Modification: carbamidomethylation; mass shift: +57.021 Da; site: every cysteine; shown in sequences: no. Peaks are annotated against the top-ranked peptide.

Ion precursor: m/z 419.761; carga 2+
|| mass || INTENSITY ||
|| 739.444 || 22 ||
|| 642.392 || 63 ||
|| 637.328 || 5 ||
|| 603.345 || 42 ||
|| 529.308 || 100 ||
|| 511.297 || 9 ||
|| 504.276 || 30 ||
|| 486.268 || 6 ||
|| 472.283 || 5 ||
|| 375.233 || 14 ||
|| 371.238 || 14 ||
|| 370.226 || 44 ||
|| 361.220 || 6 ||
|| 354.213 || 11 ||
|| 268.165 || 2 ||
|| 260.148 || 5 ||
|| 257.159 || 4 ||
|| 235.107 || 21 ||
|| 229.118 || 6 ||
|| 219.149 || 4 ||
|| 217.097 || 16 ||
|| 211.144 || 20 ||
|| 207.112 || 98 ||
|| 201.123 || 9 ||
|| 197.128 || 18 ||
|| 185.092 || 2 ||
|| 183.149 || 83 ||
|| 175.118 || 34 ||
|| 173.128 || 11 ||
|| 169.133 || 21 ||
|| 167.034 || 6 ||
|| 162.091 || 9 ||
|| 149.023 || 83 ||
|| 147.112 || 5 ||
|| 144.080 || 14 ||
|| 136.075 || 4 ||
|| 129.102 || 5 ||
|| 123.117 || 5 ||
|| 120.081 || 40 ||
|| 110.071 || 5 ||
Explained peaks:
175.118: y1
371.238: y3
472.283: y4
529.308: y5
642.392: y6
739.444: y7
370.226: y7^2+
197.128: b2
257.159: y2-17
354.213: y3-17
511.297: y5-18
361.220: y7-18^2+
169.133: a2
268.165: int. PIG
Rank 1: VPIGTPVR
Confidence: 0.99
Modifications: none; Backbone bonds with an ion: 6 of 7; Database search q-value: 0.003; Observed mass: 837.507 Da

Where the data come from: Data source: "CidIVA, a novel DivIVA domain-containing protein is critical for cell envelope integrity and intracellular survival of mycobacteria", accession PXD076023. Proteins were cut into peptides with trypsin. Run on orbitrap, fragmented with HCD.